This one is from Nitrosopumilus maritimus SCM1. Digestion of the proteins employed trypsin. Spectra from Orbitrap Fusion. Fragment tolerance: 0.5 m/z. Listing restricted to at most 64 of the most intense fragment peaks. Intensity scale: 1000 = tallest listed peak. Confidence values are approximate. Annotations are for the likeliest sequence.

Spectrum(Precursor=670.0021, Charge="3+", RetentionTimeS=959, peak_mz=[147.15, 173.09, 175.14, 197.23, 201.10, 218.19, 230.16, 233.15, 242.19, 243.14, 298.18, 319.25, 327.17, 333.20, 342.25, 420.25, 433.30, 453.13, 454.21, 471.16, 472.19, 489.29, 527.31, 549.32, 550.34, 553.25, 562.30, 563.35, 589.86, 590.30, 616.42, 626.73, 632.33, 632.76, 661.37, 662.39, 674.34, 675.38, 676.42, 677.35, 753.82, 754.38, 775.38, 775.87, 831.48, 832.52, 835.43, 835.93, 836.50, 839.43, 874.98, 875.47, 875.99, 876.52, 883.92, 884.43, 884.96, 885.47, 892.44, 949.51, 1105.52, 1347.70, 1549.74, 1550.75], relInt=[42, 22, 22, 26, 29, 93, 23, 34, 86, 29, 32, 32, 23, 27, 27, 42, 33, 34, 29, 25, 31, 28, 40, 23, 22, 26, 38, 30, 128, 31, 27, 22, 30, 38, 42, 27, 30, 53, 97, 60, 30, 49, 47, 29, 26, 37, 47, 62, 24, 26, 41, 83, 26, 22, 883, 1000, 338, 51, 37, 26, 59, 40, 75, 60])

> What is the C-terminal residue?
The residue is lysine (K).

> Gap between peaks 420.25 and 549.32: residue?
Between the peaks lies a gap of 129.07, matching glutamate (E), for which the residue mass is 129.04.

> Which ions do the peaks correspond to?
147.15 (y1), 218.19 (y2), 333.20 (y3), 420.25 (y4), 549.32 (y5), 892.44 (y8), 753.82 (y13++), 835.43 (y14++), 883.92 (y15++), 589.86 (y15+++), 242.19 (b2)

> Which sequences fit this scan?
IKPYLDRDDTELESDAK
Confidence in the match: confident, 99%

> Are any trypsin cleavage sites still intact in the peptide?
Yes; the enzyme missed 1, after R7.